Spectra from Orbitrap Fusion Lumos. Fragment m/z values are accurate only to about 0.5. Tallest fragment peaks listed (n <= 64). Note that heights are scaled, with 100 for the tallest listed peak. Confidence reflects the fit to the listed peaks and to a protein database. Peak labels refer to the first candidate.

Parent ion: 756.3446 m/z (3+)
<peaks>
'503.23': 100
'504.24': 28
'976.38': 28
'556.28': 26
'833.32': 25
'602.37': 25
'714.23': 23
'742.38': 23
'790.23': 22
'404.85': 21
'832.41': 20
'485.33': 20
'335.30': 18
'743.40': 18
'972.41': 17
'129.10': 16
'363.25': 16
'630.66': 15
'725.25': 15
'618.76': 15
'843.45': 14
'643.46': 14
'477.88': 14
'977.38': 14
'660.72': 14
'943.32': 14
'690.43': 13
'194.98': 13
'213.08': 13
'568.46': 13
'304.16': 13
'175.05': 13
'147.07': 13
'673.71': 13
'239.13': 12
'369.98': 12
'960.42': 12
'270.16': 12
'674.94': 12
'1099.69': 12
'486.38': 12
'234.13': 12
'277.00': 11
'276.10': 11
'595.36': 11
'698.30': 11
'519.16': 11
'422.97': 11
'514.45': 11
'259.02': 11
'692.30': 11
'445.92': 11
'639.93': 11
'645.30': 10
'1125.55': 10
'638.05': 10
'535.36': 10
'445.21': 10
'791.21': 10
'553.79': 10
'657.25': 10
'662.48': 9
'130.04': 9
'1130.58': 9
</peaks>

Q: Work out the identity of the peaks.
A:
  129.10 y1-H2O
  147.07 y1
  234.13 y2
  239.13 b2
  335.30 y3
  485.33 y5-H2O
  503.23 y5
  504.24 y5 13C
  595.36 b5
  602.37 y6
  742.38 b6
  832.41 y8
  833.32 b14^2+
  843.45 b7
  960.42 y9
  972.41 b8

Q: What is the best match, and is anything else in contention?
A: HTIENM(ox)TETSM(ox)QTEVPATSK
Probability: 0.99

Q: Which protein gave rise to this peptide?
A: Cordon-bleu protein-like 1 (Cobll1, Q3UMF0), residues 851 to 870.